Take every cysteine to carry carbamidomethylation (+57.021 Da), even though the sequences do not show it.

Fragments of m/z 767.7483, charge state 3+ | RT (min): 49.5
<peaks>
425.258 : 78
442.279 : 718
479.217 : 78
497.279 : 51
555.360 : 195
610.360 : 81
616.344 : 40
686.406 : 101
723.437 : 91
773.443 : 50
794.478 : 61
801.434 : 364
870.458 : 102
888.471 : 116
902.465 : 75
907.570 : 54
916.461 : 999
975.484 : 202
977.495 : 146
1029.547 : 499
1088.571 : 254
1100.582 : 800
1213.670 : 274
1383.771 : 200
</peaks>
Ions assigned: y8 916.461; y10 1100.582; y4 442.279; y9 1029.547; y7 801.434; y11 1213.670; b10 1088.571; b9 975.484; y13 1383.771; y5 555.360; y6 686.406; internal PLQTGL 610.360; y4-NH3 425.258; b4 479.217; internal PLQTG 497.279
Ranked matches:
1. SVYEPLQTGLIAIDS(fo)MIPIGR (probable, 90%)
PTMs: formylation on S15
Calculated mass: 2300.2086 Da
Precursor mass error: +6.3 ppm
Bonds covered: 11 of 20
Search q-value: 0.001
Protein: ATP synthase subunit alpha, chloroplastic (atpA, P56757)
Measured neutral mass: 2300.223 Da
Order taken from the database: S1-E4, P5-T8, P18-R21

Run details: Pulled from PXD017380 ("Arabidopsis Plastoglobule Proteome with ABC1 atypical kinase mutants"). The sample was taken from Arabidopsis thaliana. The protease used was trypsin. Acquisition instrument: Q Exactive.